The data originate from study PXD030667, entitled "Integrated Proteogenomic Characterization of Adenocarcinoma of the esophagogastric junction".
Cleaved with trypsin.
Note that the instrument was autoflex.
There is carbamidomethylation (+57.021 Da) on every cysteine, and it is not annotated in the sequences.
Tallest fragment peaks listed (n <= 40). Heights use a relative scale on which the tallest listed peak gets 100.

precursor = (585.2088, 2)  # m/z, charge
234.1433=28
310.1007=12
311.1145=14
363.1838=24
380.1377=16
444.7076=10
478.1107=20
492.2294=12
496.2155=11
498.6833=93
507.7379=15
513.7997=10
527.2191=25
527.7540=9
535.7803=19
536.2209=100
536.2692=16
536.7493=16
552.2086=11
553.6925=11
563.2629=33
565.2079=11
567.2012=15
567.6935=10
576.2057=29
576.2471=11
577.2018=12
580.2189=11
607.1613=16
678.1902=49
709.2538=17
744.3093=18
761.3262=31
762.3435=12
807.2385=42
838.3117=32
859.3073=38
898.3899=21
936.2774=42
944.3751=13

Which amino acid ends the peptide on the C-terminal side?
Lysine, i.e. K.

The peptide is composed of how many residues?
It contains 9 residues.

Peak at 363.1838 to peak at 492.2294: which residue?
Measured gap 129.0456 versus residue mass 129.0426: a match to glutamate (E).

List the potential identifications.
(ac)-MHS(ph)EAEESK
Match probability: 99%

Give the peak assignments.
precursor-H3PO4^2+	536.2209
y8^2+	498.6833
b5	678.1902
b6	807.2385
b7	936.2774
y7	859.3073
y5	563.2629
b7-H3PO4	838.3117
y7-H3PO4	761.3262
precursor-H2O^2+	576.2057
y2	234.1433
y3	363.1838
y8-H3PO4	898.3899
b3	478.1107
b6-H3PO4	709.2538
b4	607.1613
b3-H3PO4	380.1377
b2	311.1145
y4	492.2294
b5-H3PO4	580.2189

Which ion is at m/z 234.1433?
Ion: y2. m/z: 234.1433. Corresponds to the last 2 residues (SK), charge 1+.

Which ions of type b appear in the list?
b2, b3, b4, b5, b6 and b7.

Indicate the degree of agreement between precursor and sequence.
The error is -6.6 ppm, given a calculated m/z of 585.2127.